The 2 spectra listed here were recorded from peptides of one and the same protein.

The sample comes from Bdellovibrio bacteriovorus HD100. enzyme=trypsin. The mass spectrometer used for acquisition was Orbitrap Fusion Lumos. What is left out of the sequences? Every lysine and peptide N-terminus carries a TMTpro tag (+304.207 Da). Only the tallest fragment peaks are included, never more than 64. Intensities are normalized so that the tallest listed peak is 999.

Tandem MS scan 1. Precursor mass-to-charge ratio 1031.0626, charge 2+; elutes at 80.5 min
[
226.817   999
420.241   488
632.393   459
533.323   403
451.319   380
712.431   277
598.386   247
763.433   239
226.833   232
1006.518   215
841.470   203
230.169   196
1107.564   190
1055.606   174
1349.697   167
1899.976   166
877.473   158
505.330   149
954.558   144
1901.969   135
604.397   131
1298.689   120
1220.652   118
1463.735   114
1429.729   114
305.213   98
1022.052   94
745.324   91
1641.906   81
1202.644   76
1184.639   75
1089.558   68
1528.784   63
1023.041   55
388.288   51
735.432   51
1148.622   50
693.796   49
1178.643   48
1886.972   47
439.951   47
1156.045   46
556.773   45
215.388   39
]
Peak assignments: 305.213 = tag ion, 420.241 = b1, 451.319 = y1, 505.330 = a2, 533.323 = b2, 598.386 = y2, 604.397 = a3, 632.393 = b3, 712.431 = y3, 763.433 = b4, 841.470 = y4, 877.473 = b5, 954.558 = y5, 1006.518 = b6, 1022.052 = prec-H2O²⁺, 1055.606 = y6, 1089.558 = b7-H2O, 1107.564 = b7, 1184.639 = y7, 1202.644 = b8-H2O, 1220.652 = b8, 1298.689 = y8, 1349.697 = b9, 1429.729 = y9, 1463.735 = b10, 1528.784 = y10
Rank 1: DIVMNETLENFK (0.99)

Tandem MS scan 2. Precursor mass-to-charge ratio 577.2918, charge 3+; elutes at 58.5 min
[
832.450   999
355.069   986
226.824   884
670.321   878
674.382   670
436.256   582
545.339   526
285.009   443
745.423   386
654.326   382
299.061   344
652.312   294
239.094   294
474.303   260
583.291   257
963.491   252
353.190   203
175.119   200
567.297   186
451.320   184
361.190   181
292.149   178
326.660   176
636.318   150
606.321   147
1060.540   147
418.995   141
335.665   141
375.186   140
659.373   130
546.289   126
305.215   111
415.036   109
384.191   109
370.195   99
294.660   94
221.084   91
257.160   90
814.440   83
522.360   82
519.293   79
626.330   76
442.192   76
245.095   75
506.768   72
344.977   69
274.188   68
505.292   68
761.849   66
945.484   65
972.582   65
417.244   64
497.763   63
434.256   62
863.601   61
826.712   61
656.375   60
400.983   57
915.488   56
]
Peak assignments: 175.119 = y1, 257.160 = y2-NH3, 274.188 = y2, 305.215 = tag ion, 436.256 = b1, 474.303 = y4, 519.293 = b2-CH4SO, 545.339 = y5, 583.291 = b2, 606.321 = b3-CH4SO, 652.312 = b3-H2O, 656.375 = y6-H2O, 670.321 = b3, 674.382 = y6, 745.423 = y7, 814.440 = y8-H2O, 832.450 = y8, 945.484 = y9-H2O, 963.491 = y9, 1060.540 = y10
Rank 1: MM[+15.9949]SPMSAEATVVR (0.95)

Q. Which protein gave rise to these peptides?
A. Lon protease (lon, Q6MH16).

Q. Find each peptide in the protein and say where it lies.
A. MMSPMSAEATVVR (278-290), DIVMNETLENFK (557-568).

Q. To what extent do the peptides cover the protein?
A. They cover 25 of 831 residues (3%).